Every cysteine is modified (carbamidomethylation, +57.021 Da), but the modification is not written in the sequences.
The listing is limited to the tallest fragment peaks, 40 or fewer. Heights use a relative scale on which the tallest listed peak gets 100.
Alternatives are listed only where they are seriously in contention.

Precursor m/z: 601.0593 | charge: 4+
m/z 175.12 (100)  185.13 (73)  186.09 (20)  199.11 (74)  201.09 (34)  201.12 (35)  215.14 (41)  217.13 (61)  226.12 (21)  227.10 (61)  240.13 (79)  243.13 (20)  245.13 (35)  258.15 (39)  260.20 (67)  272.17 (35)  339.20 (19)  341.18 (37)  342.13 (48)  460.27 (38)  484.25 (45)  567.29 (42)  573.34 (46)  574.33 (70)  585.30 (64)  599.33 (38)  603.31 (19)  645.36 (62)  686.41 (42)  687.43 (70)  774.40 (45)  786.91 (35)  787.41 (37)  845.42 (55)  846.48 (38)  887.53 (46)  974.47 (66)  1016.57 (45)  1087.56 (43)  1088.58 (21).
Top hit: EKPFTPEDLEKIEAEANAELK (very strong, 99%)
Monoisotopic mass: 2400.2060 Da
Mass error: +0.9 ppm
Share of listed intensity explained: 42%
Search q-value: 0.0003
From protein: Threonine--tRNA ligase (thrS, Q1D6E3)
Measured neutral mass: 2400.208 Da
Order not shown by the fragments: E1-K2, P3-T5, P6-E7, D8-K11, A16-N17, A18-E19, L20-K21
Ions assigned: {"b2-H2O": 240.13, "b2": 258.15, "y2": 260.20, "internal PED": 342.13, "y4": 460.27, "b4-H2O": 484.25, "b5-H2O": 585.30, "y11-H2O²⁺": 599.33, "b5": 603.31, "y6": 645.36, "y7": 774.40, "y14²⁺": 786.91, "y14²⁺ isotope": 787.41, "y8": 845.42, "y9": 974.47, "y10": 1087.56}

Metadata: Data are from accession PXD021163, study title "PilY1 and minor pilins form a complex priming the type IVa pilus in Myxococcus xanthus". The sample under study is from Myxococcus xanthus DK 1622. Sample conditions: strain: DK1622 derivative. Peptides were generated by digestion with trypsin. Instrument | Q Exactive.